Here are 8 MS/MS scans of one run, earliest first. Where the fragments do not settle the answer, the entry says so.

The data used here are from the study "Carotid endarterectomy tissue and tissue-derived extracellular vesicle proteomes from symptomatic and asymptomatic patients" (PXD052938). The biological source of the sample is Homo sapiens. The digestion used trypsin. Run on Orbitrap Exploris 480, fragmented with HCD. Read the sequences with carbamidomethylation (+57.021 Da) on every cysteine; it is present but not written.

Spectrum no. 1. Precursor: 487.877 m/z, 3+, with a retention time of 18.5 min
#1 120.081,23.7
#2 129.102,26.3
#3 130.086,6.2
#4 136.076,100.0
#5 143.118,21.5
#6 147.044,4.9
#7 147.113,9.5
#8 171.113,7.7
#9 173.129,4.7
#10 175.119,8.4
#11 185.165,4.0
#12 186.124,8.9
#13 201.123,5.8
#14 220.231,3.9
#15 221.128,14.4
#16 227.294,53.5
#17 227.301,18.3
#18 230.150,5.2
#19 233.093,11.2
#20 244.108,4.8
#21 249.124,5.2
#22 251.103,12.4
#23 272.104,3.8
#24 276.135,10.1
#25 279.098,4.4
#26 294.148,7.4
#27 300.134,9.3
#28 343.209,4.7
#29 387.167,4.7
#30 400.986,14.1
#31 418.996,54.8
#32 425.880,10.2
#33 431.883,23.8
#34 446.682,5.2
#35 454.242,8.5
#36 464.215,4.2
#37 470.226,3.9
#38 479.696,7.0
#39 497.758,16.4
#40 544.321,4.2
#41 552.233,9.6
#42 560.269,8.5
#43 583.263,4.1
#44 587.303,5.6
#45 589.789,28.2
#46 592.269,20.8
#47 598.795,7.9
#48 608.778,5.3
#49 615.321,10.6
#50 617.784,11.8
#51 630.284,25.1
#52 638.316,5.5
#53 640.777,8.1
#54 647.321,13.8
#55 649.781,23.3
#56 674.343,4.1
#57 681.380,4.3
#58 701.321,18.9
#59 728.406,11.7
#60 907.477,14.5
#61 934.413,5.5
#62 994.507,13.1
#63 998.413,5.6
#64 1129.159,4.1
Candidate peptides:
1. YDGKW(diox)EVEEM(ox)K	85%
Peak labels:
#1 120.081,23.7 (unknown)
#2 129.102,26.3 (y1-H2O)
#3 130.086,6.2 (y1-NH3)
#4 136.076,100.0 (imm. Y)
#5 143.118,21.5 (unknown)
#6 147.044,4.9 (unknown)
#7 147.113,9.5 (y1)
#8 171.113,7.7 (unknown)
#9 173.129,4.7 (unknown)
#10 175.119,8.4 (unknown)
#11 185.165,4.0 (unknown)
#12 186.124,8.9 (unknown)
#13 201.123,5.8 (unknown)
#14 220.231,3.9 (unknown)
#15 221.128,14.4 (unknown)
#16 227.294,53.5 (unknown)
#17 227.301,18.3 (unknown)
#18 230.150,5.2 (y2-CH4SO)
#19 233.093,11.2 (unknown)
#20 244.108,4.8 (unknown)
#21 249.124,5.2 (unknown)
#22 251.103,12.4 (a2)
#23 272.104,3.8 (unknown)
#24 276.135,10.1 (unknown)
#25 279.098,4.4 (b2)
#26 294.148,7.4 (y2)
#27 300.134,9.3 (unknown)
#28 343.209,4.7 (unknown)
#29 387.167,4.7 (unknown)
#30 400.986,14.1 (unknown)
#31 418.996,54.8 (unknown)
#32 425.880,10.2 (unknown)
#33 431.883,23.8 (unknown)
#34 446.682,5.2 (unknown)
#35 454.242,8.5 (unknown)
#36 464.215,4.2 (b4)
#37 470.226,3.9 (unknown)
#38 479.696,7.0 (unknown)
#39 497.758,16.4 (unknown)
#40 544.321,4.2 (unknown)
#41 552.233,9.6 (y4)
#42 560.269,8.5 (y9-CH4SO++)
#43 583.263,4.1 (y9-H2O++)
#44 587.303,5.6 (y5-CH4SO)
#45 589.789,28.2 (unknown)
#46 592.269,20.8 (y9++)
#47 598.795,7.9 (unknown)
#48 608.778,5.3 (unknown)
#49 615.321,10.6 (unknown)
#50 617.784,11.8 (y10-CH4SO++)
#51 630.284,25.1 (unknown)
#52 638.316,5.5 (unknown)
#53 640.777,8.1 (y10-H2O++)
#54 647.321,13.8 (unknown)
#55 649.781,23.3 (y10++)
#56 674.343,4.1 (unknown)
#57 681.380,4.3 (unknown)
#58 701.321,18.9 (unknown)
#59 728.406,11.7 (unknown)
#60 907.477,14.5 (unknown)
#61 934.413,5.5 (y7-CH4SO)
#62 994.507,13.1 (unknown)
#63 998.413,5.6 (y7)
#64 1129.159,4.1 (unknown)

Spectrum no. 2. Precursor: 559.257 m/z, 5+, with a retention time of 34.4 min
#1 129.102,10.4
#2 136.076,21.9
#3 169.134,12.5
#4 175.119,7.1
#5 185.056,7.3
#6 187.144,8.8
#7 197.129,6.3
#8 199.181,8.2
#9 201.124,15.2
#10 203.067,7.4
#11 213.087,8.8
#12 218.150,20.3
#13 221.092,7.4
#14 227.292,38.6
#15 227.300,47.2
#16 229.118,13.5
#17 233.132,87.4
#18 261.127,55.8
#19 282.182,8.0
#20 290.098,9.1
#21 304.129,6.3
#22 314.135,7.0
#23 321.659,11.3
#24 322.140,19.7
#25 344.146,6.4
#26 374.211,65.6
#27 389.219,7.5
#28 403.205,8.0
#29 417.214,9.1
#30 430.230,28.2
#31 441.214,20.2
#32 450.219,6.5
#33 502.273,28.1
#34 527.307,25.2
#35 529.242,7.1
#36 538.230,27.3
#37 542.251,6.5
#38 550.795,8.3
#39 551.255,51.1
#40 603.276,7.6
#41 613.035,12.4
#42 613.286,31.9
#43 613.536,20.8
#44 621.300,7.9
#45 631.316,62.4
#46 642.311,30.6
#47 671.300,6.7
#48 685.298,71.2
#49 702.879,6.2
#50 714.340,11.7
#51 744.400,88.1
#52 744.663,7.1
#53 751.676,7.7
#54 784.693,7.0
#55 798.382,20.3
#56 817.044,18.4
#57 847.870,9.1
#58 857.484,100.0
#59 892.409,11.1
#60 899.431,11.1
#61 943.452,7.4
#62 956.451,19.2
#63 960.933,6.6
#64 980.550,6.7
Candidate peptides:
1. IDDPTDSKPEDW(diox)DKPEHIPDPDAK	35%
Peak labels:
#1 129.102,10.4 (y1-H2O)
#2 136.076,21.9 (unknown)
#3 169.134,12.5 (unknown)
#4 175.119,7.1 (unknown)
#5 185.056,7.3 (unknown)
#6 187.144,8.8 (unknown)
#7 197.129,6.3 (unknown)
#8 199.181,8.2 (unknown)
#9 201.124,15.2 (a2)
#10 203.067,7.4 (unknown)
#11 213.087,8.8 (unknown)
#12 218.150,20.3 (y2)
#13 221.092,7.4 (unknown)
#14 227.292,38.6 (unknown)
#15 227.300,47.2 (unknown)
#16 229.118,13.5 (b2)
#17 233.132,87.4 (unknown)
#18 261.127,55.8 (unknown)
#19 282.182,8.0 (unknown)
#20 290.098,9.1 (unknown)
#21 304.129,6.3 (unknown)
#22 314.135,7.0 (unknown)
#23 321.659,11.3 (y6++)
#24 322.140,19.7 (unknown)
#25 344.146,6.4 (b3)
#26 374.211,65.6 (unknown)
#27 389.219,7.5 (unknown)
#28 403.205,8.0 (unknown)
#29 417.214,9.1 (unknown)
#30 430.230,28.2 (y4)
#31 441.214,20.2 (unknown)
#32 450.219,6.5 (unknown)
#33 502.273,28.1 (unknown)
#34 527.307,25.2 (unknown)
#35 529.242,7.1 (unknown)
#36 538.230,27.3 (unknown)
#37 542.251,6.5 (b5)
#38 550.795,8.3 (unknown)
#39 551.255,51.1 (unknown)
#40 603.276,7.6 (unknown)
#41 613.035,12.4 (unknown)
#42 613.286,31.9 (unknown)
#43 613.536,20.8 (unknown)
#44 621.300,7.9 (unknown)
#45 631.316,62.4 (unknown)
#46 642.311,30.6 (y6)
#47 671.300,6.7 (unknown)
#48 685.298,71.2 (unknown)
#49 702.879,6.2 (unknown)
#50 714.340,11.7 (unknown)
#51 744.400,88.1 (unknown)
#52 744.663,7.1 (unknown)
#53 751.676,7.7 (unknown)
#54 784.693,7.0 (y20+++)
#55 798.382,20.3 (unknown)
#56 817.044,18.4 (y21+++)
#57 847.870,9.1 (unknown)
#58 857.484,100.0 (unknown)
#59 892.409,11.1 (unknown)
#60 899.431,11.1 (unknown)
#61 943.452,7.4 (unknown)
#62 956.451,19.2 (unknown)
#63 960.933,6.6 (y16++)
#64 980.550,6.7 (unknown)

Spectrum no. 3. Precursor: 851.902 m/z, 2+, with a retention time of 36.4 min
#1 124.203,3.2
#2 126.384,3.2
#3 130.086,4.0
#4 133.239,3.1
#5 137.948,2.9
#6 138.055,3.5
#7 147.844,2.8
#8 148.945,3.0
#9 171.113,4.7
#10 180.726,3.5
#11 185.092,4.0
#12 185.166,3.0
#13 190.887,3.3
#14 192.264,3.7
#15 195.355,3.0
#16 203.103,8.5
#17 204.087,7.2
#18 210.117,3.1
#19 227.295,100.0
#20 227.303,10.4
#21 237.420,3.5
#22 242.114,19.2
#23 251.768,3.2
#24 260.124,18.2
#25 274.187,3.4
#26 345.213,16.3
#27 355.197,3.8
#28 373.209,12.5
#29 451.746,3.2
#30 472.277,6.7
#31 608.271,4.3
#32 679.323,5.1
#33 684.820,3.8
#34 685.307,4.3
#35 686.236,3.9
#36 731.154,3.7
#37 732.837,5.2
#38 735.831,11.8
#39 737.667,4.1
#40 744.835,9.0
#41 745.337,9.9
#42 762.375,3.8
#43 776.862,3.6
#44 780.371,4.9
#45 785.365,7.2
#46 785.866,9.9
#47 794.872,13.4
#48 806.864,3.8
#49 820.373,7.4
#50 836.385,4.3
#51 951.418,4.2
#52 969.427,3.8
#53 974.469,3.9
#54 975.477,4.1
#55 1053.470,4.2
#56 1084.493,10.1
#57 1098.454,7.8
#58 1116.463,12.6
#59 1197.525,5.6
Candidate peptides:
1. TTGIVM(ox)DSGDGVTHTVP	90%
Peak labels:
#1 124.203,3.2 (unknown)
#2 126.384,3.2 (unknown)
#3 130.086,4.0 (unknown)
#4 133.239,3.1 (unknown)
#5 137.948,2.9 (unknown)
#6 138.055,3.5 (unknown)
#7 147.844,2.8 (unknown)
#8 148.945,3.0 (unknown)
#9 171.113,4.7 (unknown)
#10 180.726,3.5 (unknown)
#11 185.092,4.0 (b2-H2O)
#12 185.166,3.0 (unknown)
#13 190.887,3.3 (unknown)
#14 192.264,3.7 (unknown)
#15 195.355,3.0 (unknown)
#16 203.103,8.5 (b2)
#17 204.087,7.2 (unknown)
#18 210.117,3.1 (unknown)
#19 227.295,100.0 (unknown)
#20 227.303,10.4 (unknown)
#21 237.420,3.5 (unknown)
#22 242.114,19.2 (b3-H2O)
#23 251.768,3.2 (unknown)
#24 260.124,18.2 (b3)
#25 274.187,3.4 (unknown)
#26 345.213,16.3 (a4)
#27 355.197,3.8 (b4-H2O)
#28 373.209,12.5 (b4)
#29 451.746,3.2 (unknown)
#30 472.277,6.7 (b5)
#31 608.271,4.3 (unknown)
#32 679.323,5.1 (unknown)
#33 684.820,3.8 (unknown)
#34 685.307,4.3 (b14-H2O++)
#35 686.236,3.9 (unknown)
#36 731.154,3.7 (unknown)
#37 732.837,5.2 (unknown)
#38 735.831,11.8 (b15-H2O++)
#39 737.667,4.1 (unknown)
#40 744.835,9.0 (b15++)
#41 745.337,9.9 (b15++ 13C)
#42 762.375,3.8 (unknown)
#43 776.862,3.6 (unknown)
#44 780.371,4.9 (unknown)
#45 785.365,7.2 (b16-H2O++)
#46 785.866,9.9 (b16-H2O++ 13C)
#47 794.872,13.4 (unknown)
#48 806.864,3.8 (unknown)
#49 820.373,7.4 (unknown)
#50 836.385,4.3 (unknown)
#51 951.418,4.2 (unknown)
#52 969.427,3.8 (unknown)
#53 974.469,3.9 (unknown)
#54 975.477,4.1 (unknown)
#55 1053.470,4.2 (unknown)
#56 1084.493,10.1 (y11)
#57 1098.454,7.8 (unknown)
#58 1116.463,12.6 (unknown)
#59 1197.525,5.6 (unknown)

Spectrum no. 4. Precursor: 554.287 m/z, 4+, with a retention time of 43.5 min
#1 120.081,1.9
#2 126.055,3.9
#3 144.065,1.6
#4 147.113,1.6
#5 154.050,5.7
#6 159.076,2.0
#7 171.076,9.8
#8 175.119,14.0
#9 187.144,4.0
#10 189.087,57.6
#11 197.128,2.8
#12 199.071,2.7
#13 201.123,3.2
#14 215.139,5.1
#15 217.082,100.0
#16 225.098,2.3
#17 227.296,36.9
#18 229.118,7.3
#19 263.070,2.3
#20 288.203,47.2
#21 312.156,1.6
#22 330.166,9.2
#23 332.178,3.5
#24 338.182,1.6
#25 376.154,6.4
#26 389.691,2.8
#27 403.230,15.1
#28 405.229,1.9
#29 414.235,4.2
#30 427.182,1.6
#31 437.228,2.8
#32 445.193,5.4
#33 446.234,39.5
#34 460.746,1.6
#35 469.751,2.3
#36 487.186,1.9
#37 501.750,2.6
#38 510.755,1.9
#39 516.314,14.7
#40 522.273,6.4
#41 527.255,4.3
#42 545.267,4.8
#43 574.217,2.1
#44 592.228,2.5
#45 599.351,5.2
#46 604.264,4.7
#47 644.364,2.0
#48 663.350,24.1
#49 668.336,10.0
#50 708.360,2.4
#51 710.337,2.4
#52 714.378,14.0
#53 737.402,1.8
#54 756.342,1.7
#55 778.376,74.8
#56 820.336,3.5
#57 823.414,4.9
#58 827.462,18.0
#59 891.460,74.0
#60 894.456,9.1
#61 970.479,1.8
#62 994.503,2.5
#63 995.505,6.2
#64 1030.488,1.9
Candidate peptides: unknown

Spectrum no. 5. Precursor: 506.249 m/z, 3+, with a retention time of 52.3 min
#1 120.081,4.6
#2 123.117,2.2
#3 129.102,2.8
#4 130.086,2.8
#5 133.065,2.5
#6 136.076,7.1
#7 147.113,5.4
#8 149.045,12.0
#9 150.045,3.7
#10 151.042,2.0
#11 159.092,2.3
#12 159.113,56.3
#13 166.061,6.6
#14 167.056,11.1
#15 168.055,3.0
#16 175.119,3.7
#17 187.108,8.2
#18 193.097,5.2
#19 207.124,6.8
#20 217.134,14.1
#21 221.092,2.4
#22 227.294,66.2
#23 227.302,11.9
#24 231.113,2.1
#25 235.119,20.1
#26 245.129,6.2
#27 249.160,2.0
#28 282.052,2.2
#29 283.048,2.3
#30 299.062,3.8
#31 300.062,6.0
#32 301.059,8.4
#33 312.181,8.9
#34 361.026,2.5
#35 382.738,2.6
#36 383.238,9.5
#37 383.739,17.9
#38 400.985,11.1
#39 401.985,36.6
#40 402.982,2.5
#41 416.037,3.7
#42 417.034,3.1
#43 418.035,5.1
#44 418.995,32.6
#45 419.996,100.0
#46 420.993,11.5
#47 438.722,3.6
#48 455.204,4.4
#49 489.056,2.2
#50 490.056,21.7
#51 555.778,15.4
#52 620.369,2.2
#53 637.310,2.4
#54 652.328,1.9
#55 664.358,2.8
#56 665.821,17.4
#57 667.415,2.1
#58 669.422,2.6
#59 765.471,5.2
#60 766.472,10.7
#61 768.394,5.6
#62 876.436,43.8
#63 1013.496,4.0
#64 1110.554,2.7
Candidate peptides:
1. SVGYPHPDW(kyn)IWR	45%
2. SVGYPHPDWIW(kyn)R	45%
Peak labels (best match):
#1 120.081,4.6 (unknown)
#2 123.117,2.2 (unknown)
#3 129.102,2.8 (unknown)
#4 130.086,2.8 (unknown)
#5 133.065,2.5 (unknown)
#6 136.076,7.1 (imm. Y)
#7 147.113,5.4 (unknown)
#8 149.045,12.0 (unknown)
#9 150.045,3.7 (unknown)
#10 151.042,2.0 (unknown)
#11 159.092,2.3 (imm. W)
#12 159.113,56.3 (a2)
#13 166.061,6.6 (unknown)
#14 167.056,11.1 (unknown)
#15 168.055,3.0 (unknown)
#16 175.119,3.7 (y1)
#17 187.108,8.2 (b2)
#18 193.097,5.2 (unknown)
#19 207.124,6.8 (unknown)
#20 217.134,14.1 (unknown)
#21 221.092,2.4 (unknown)
#22 227.294,66.2 (unknown)
#23 227.302,11.9 (unknown)
#24 231.113,2.1 (unknown)
#25 235.119,20.1 (unknown)
#26 245.129,6.2 (unknown)
#27 249.160,2.0 (unknown)
#28 282.052,2.2 (unknown)
#29 283.048,2.3 (unknown)
#30 299.062,3.8 (unknown)
#31 300.062,6.0 (unknown)
#32 301.059,8.4 (unknown)
#33 312.181,8.9 (unknown)
#34 361.026,2.5 (unknown)
#35 382.738,2.6 (unknown)
#36 383.238,9.5 (unknown)
#37 383.739,17.9 (unknown)
#38 400.985,11.1 (unknown)
#39 401.985,36.6 (unknown)
#40 402.982,2.5 (unknown)
#41 416.037,3.7 (unknown)
#42 417.034,3.1 (unknown)
#43 418.035,5.1 (unknown)
#44 418.995,32.6 (unknown)
#45 419.996,100.0 (unknown)
#46 420.993,11.5 (unknown)
#47 438.722,3.6 (y6++)
#48 455.204,4.4 (GYPH internal)
#49 489.056,2.2 (unknown)
#50 490.056,21.7 (unknown)
#51 555.778,15.4 (y8++)
#52 620.369,2.2 (unknown)
#53 637.310,2.4 (y9++)
#54 652.328,1.9 (unknown)
#55 664.358,2.8 (y4)
#56 665.821,17.4 (y10++)
#57 667.415,2.1 (unknown)
#58 669.422,2.6 (unknown)
#59 765.471,5.2 (unknown)
#60 766.472,10.7 (unknown)
#61 768.394,5.6 (unknown)
#62 876.436,43.8 (y6)
#63 1013.496,4.0 (y7)
#64 1110.554,2.7 (y8)

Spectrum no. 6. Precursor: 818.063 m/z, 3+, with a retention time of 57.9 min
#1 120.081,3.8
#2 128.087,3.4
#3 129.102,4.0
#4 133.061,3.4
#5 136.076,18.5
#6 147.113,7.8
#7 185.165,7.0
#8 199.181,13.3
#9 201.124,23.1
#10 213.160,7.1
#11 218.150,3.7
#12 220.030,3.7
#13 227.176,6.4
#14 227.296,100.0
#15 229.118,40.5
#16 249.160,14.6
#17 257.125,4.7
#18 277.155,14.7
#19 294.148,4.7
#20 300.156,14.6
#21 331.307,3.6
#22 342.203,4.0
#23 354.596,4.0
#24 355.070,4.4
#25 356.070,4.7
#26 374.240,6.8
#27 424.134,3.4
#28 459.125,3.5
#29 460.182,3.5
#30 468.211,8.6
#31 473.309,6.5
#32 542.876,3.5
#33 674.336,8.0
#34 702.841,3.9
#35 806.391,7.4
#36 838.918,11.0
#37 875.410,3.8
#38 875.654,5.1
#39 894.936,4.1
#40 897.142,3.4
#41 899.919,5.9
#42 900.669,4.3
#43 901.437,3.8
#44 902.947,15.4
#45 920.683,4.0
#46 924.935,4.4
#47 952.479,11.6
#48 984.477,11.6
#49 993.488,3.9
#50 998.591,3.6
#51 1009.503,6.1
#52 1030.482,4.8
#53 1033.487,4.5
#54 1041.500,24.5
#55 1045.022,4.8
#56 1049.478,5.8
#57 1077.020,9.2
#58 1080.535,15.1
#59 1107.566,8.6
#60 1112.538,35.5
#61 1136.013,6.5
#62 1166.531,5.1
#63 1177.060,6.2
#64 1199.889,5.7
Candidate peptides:
1. VEAANYQDTIGRLQDEIQNM(ox)K	99%
Peak labels:
#1 120.081,3.8 (unknown)
#2 128.087,3.4 (unknown)
#3 129.102,4.0 (y1-H2O)
#4 133.061,3.4 (unknown)
#5 136.076,18.5 (imm. Y)
#6 147.113,7.8 (y1)
#7 185.165,7.0 (unknown)
#8 199.181,13.3 (unknown)
#9 201.124,23.1 (a2)
#10 213.160,7.1 (unknown)
#11 218.150,3.7 (unknown)
#12 220.030,3.7 (unknown)
#13 227.176,6.4 (unknown)
#14 227.296,100.0 (unknown)
#15 229.118,40.5 (b2)
#16 249.160,14.6 (unknown)
#17 257.125,4.7 (AAN internal)
#18 277.155,14.7 (unknown)
#19 294.148,4.7 (y2)
#20 300.156,14.6 (b3)
#21 331.307,3.6 (unknown)
#22 342.203,4.0 (unknown)
#23 354.596,4.0 (unknown)
#24 355.070,4.4 (unknown)
#25 356.070,4.7 (unknown)
#26 374.240,6.8 (unknown)
#27 424.134,3.4 (unknown)
#28 459.125,3.5 (unknown)
#29 460.182,3.5 (unknown)
#30 468.211,8.6 (b5-NH3)
#31 473.309,6.5 (unknown)
#32 542.876,3.5 (unknown)
#33 674.336,8.0 (y11++)
#34 702.841,3.9 (unknown)
#35 806.391,7.4 (unknown)
#36 838.918,11.0 (y14++)
#37 875.410,3.8 (unknown)
#38 875.654,5.1 (unknown)
#39 894.936,4.1 (unknown)
#40 897.142,3.4 (unknown)
#41 899.919,5.9 (unknown)
#42 900.669,4.3 (unknown)
#43 901.437,3.8 (unknown)
#44 902.947,15.4 (y15++)
#45 920.683,4.0 (unknown)
#46 924.935,4.4 (unknown)
#47 952.479,11.6 (y16-CH4SO++)
#48 984.477,11.6 (y16++)
#49 993.488,3.9 (unknown)
#50 998.591,3.6 (unknown)
#51 1009.503,6.1 (y17-CH4SO++)
#52 1030.482,4.8 (unknown)
#53 1033.487,4.5 (unknown)
#54 1041.500,24.5 (y17++)
#55 1045.022,4.8 (y18-CH4SO++)
#56 1049.478,5.8 (unknown)
#57 1077.020,9.2 (y18++)
#58 1080.535,15.1 (y19-CH4SO++)
#59 1107.566,8.6 (unknown)
#60 1112.538,35.5 (y19++)
#61 1136.013,6.5 (unknown)
#62 1166.531,5.1 (unknown)
#63 1177.060,6.2 (y20++)
#64 1199.889,5.7 (unknown)

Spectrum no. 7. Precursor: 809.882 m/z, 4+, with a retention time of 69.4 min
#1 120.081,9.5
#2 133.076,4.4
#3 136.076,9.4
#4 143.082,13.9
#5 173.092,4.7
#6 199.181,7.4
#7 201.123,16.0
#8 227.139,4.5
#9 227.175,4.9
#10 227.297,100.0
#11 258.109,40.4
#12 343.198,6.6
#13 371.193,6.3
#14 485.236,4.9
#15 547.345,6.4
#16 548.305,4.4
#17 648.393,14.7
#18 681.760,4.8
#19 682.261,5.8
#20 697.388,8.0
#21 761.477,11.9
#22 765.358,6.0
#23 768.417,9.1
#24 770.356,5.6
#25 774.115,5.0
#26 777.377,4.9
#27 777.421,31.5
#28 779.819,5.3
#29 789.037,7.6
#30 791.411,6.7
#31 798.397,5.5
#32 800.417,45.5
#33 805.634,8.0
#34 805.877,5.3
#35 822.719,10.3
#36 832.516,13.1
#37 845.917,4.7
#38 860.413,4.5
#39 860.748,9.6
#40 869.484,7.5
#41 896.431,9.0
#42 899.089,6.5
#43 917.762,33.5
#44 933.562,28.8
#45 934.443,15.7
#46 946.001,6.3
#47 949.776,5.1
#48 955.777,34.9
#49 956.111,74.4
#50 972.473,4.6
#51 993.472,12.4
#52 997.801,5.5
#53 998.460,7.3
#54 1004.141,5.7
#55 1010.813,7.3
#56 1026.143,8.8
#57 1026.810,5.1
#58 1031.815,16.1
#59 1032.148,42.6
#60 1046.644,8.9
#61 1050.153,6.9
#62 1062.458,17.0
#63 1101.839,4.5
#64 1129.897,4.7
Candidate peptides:
1. AADLNGDLTATREEFTAFLHPEEFEHM(ox)K at M+1	75%
2. AADLNGDLTATREEFTAFLHP(ox)EEFEHMK at M+1	10%
Peak labels (best match):
#1 120.081,9.5 (imm. F)
#2 133.076,4.4 (unknown)
#3 136.076,9.4 (unknown)
#4 143.082,13.9 (b2)
#5 173.092,4.7 (unknown)
#6 199.181,7.4 (unknown)
#7 201.123,16.0 (unknown)
#8 227.139,4.5 (unknown)
#9 227.175,4.9 (unknown)
#10 227.297,100.0 (unknown)
#11 258.109,40.4 (b3)
#12 343.198,6.6 (a4)
#13 371.193,6.3 (b4)
#14 485.236,4.9 (b5)
#15 547.345,6.4 (unknown)
#16 548.305,4.4 (unknown)
#17 648.393,14.7 (unknown)
#18 681.760,4.8 (unknown)
#19 682.261,5.8 (unknown)
#20 697.388,8.0 (unknown)
#21 761.477,11.9 (unknown)
#22 765.358,6.0 (y18+++)
#23 768.417,9.1 (unknown)
#24 770.356,5.6 (unknown)
#25 774.115,5.0 (y26++++)
#26 777.377,4.9 (unknown)
#27 777.421,31.5 (unknown)
#28 779.819,5.3 (unknown)
#29 789.037,7.6 (y19+++)
#30 791.411,6.7 (unknown)
#31 798.397,5.5 (unknown)
#32 800.417,45.5 (unknown)
#33 805.634,8.0 (unknown)
#34 805.877,5.3 (unknown)
#35 822.719,10.3 (y20+++)
#36 832.516,13.1 (unknown)
#37 845.917,4.7 (unknown)
#38 860.413,4.5 (y21+++)
#39 860.748,9.6 (y21+++ 13C)
#40 869.484,7.5 (unknown)
#41 896.431,9.0 (unknown)
#42 899.089,6.5 (unknown)
#43 917.762,33.5 (y23+++)
#44 933.562,28.8 (unknown)
#45 934.443,15.7 (unknown)
#46 946.001,6.3 (unknown)
#47 949.776,5.1 (unknown)
#48 955.777,34.9 (y24+++)
#49 956.111,74.4 (y24+++ 13C)
#50 972.473,4.6 (unknown)
#51 993.472,12.4 (y25+++)
#52 997.801,5.5 (unknown)
#53 998.460,7.3 (y8-CH4SO)
#54 1004.141,5.7 (unknown)
#55 1010.813,7.3 (unknown)
#56 1026.143,8.8 (unknown)
#57 1026.810,5.1 (unknown)
#58 1031.815,16.1 (y26+++)
#59 1032.148,42.6 (y26+++ 13C)
#60 1046.644,8.9 (unknown)
#61 1050.153,6.9 (unknown)
#62 1062.458,17.0 (y8)
#63 1101.839,4.5 (unknown)
#64 1129.897,4.7 (unknown)

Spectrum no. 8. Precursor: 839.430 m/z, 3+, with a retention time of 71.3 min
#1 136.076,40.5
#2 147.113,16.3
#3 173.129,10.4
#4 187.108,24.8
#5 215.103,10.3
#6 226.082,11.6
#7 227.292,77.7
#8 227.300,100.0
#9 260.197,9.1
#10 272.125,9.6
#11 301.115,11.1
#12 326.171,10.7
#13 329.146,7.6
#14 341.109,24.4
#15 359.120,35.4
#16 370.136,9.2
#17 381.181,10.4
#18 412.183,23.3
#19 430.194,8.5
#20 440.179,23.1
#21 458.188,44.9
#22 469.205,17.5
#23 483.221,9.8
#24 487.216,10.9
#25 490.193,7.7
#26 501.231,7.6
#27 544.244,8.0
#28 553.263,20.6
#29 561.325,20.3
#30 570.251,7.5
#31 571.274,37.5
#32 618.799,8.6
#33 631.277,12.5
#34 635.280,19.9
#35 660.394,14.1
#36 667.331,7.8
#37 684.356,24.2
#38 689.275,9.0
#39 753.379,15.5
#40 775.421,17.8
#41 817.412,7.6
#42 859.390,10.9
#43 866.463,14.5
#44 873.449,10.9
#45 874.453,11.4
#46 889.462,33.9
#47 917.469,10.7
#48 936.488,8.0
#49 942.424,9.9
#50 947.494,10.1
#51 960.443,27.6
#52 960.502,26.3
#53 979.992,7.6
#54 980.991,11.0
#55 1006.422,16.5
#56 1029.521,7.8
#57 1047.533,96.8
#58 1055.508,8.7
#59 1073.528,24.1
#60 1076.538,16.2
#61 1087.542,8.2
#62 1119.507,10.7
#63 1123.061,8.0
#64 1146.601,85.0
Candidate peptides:
1. ENDVIISIN(deam)GQSVVSANDVSDVIK	85%
2. ENDVIISINGQ(deam)SVVSANDVSDVIK	5%
Peak labels (best match):
#1 136.076,40.5 (unknown)
#2 147.113,16.3 (y1)
#3 173.129,10.4 (unknown)
#4 187.108,24.8 (SV internal)
#5 215.103,10.3 (DV internal)
#6 226.082,11.6 (b2-H2O)
#7 227.292,77.7 (unknown)
#8 227.300,100.0 (unknown)
#9 260.197,9.1 (y2)
#10 272.125,9.6 (unknown)
#11 301.115,11.1 (N(deam)GQ internal)
#12 326.171,10.7 (unknown)
#13 329.146,7.6 (NDV internal)
#14 341.109,24.4 (b3-H2O)
#15 359.120,35.4 (b3)
#16 370.136,9.2 (unknown)
#17 381.181,10.4 (unknown)
#18 412.183,23.3 (unknown)
#19 430.194,8.5 (a4)
#20 440.179,23.1 (b4-H2O)
#21 458.188,44.9 (b4)
#22 469.205,17.5 (unknown)
#23 483.221,9.8 (unknown)
#24 487.216,10.9 (unknown)
#25 490.193,7.7 (unknown)
#26 501.231,7.6 (unknown)
#27 544.244,8.0 (unknown)
#28 553.263,20.6 (b5-H2O)
#29 561.325,20.3 (y5)
#30 570.251,7.5 (unknown)
#31 571.274,37.5 (b5)
#32 618.799,8.6 (unknown)
#33 631.277,12.5 (unknown)
#34 635.280,19.9 (unknown)
#35 660.394,14.1 (y6)
#36 667.331,7.8 (b6-NH3)
#37 684.356,24.2 (b6)
#38 689.275,9.0 (unknown)
#39 753.379,15.5 (b7-H2O)
#40 775.421,17.8 (y7)
#41 817.412,7.6 (unknown)
#42 859.390,10.9 (unknown)
#43 866.463,14.5 (b8-H2O)
#44 873.449,10.9 (y17++)
#45 874.453,11.4 (unknown)
#46 889.462,33.9 (y8)
#47 917.469,10.7 (unknown)
#48 936.488,8.0 (unknown)
#49 942.424,9.9 (unknown)
#50 947.494,10.1 (unknown)
#51 960.443,27.6 (unknown)
#52 960.502,26.3 (y9)
#53 979.992,7.6 (unknown)
#54 980.991,11.0 (unknown)
#55 1006.422,16.5 (unknown)
#56 1029.521,7.8 (y10-H2O)
#57 1047.533,96.8 (y10)
#58 1055.508,8.7 (unknown)
#59 1073.528,24.1 (unknown)
#60 1076.538,16.2 (unknown)
#61 1087.542,8.2 (unknown)
#62 1119.507,10.7 (unknown)
#63 1123.061,8.0 (unknown)
#64 1146.601,85.0 (y11)